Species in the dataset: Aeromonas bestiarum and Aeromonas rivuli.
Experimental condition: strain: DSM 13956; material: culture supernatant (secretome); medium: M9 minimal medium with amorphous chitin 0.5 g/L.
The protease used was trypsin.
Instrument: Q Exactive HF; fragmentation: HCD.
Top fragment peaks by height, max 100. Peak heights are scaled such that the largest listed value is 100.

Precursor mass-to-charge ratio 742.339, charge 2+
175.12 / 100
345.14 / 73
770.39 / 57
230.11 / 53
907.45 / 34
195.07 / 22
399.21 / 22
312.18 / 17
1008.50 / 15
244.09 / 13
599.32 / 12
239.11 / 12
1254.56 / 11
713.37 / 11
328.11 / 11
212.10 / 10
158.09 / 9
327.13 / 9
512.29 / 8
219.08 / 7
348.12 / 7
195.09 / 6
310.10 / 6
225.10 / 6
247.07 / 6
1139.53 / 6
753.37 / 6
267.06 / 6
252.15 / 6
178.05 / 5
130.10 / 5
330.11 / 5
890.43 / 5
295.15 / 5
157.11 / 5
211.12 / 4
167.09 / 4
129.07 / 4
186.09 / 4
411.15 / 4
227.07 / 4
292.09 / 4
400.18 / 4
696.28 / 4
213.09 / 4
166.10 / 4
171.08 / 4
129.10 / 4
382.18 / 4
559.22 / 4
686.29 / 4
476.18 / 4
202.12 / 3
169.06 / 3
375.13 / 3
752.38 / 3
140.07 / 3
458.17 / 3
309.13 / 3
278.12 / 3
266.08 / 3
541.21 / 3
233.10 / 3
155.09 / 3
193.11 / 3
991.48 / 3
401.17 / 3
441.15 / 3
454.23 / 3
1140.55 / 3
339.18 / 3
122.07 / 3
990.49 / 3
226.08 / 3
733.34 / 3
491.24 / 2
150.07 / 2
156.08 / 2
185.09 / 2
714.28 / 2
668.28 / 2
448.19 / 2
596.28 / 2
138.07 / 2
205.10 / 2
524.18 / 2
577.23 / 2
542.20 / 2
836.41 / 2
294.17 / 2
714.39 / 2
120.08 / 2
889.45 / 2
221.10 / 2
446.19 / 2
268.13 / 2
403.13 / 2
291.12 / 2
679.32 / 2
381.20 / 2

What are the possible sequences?
1. TQDMTHGNSLSHR - 99%

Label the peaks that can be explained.
157.11 y1-18, 158.09 y1-17, 175.12 y1, 202.12 a2, 205.10 internal MT-28, 211.12 internal TH-28, 212.10 b2-18, 213.09 b2-17, 219.08 internal DM-28, 221.10 internal TH-18, 225.10 internal SH, 230.11 b2, 233.10 internal MT, 239.11 internal TH, 244.09 internal QD, 247.07 internal DM, 294.17 y2-18, 295.15 y2-17, 309.13 internal HGN, 312.18 y2, 327.13 b3-18, 328.11 b3-17, 330.11 internal DMT-18, 345.14 b3, 348.12 internal DMT, 375.13 internal QDM, 381.20 y3-18, 382.18 y3-17, 399.21 y3, 448.19 a4, 454.23 y8^2, 458.17 b4-18, 476.18 b4, 512.29 y4, 559.22 b5-18, 577.23 b5, 599.32 y5, 686.29 a6, 696.28 b6-18, 713.37 y6, 714.28 b6, 733.34 prec-18^2, 752.38 y7-18, 753.37 y7-17, 770.39 y7, 890.43 y8-17, 907.45 y8, 990.49 y9-18, 1008.50 y9, 1139.53 y10, 1254.56 y11

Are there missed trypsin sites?
No, none.

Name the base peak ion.
That peak, m/z 175.12, is y1: the last residue (R), charge 1+.

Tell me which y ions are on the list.
y1, y2, y3, y4, y5, y6, y7, y8, y9, y10 and y11.